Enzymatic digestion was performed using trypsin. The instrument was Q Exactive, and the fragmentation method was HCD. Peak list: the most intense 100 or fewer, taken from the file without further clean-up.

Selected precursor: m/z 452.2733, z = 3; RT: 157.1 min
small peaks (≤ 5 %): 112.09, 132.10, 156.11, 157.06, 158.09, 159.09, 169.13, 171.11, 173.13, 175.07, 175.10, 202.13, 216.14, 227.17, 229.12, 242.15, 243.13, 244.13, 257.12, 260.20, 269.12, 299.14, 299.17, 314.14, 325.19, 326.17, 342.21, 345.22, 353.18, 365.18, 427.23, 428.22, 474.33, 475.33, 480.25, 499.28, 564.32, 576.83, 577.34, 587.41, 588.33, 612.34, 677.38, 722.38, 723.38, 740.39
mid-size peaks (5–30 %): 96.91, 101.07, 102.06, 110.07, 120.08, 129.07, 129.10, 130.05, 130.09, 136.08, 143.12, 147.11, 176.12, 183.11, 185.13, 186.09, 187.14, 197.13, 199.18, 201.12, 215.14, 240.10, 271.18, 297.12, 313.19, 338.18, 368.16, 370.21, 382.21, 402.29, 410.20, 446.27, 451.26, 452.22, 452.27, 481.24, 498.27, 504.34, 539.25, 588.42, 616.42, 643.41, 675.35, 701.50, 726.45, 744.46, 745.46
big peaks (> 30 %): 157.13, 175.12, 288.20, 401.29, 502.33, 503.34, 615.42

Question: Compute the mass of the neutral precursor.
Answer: From (m/z − 1.00728) × 3 we get 1353.798 Da.

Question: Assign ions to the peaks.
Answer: [(502.33, "y4"), (175.12, "y1"), (615.42, "y5"), (401.29, "y3"), (157.13, "a2"), (288.20, "y2"), (503.34, "y4 13C"), (102.06, "Imm-E"), (101.07, "Imm-Q"), (271.18, "y2-NH3"), (187.14, "int IT-CO"), (744.46, "y6"), (616.42, "y5 13C"), (215.14, "int IT"), (143.12, "int GL-CO"), (185.13, "b2"), (197.13, "int IT-H2O"), (745.46, "y6 13C"), (726.45, "y6-H2O"), (498.27, "b6"), (446.27, "parent-H2O+++"), (481.24, "b6-NH3"), (129.07, "int GA"), (402.29, "y3 13C"), (176.12, "y1 13C"), (452.27, "parent+++"), (199.18, "int LI-CO"), (370.21, "b4"), (504.34, "y4 13C2"), (313.19, "b3"), (186.09, "int QG"), (171.11, "int GL"), (243.13, "int LE"), (576.83, "y11-H2O++"), (158.09, "y1-NH3"), (257.12, "int QGA"), (299.17, "int LQG"), (740.39, "b8"), (227.17, "int LI"), (216.14, "int IT 13C"), (242.15, "int LQ"), (342.21, "a4"), (577.34, "y11-H2O++ 13C"), (722.38, "b8-H2O"), (112.09, "Imm-R-NH3"), (353.18, "b4-NH3"), (480.25, "b6-H2O")]

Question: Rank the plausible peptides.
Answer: ALQGAGLEITLIR (0.99)

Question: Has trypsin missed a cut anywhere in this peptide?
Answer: No, none.

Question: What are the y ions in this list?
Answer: y1, y2, y3, y4, y5 and y6.

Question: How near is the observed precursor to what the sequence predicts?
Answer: Compared with the calculated m/z (452.2733), the error amounts to +0.1 ppm.

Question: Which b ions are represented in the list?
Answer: b2, b3, b4, b6 and b8.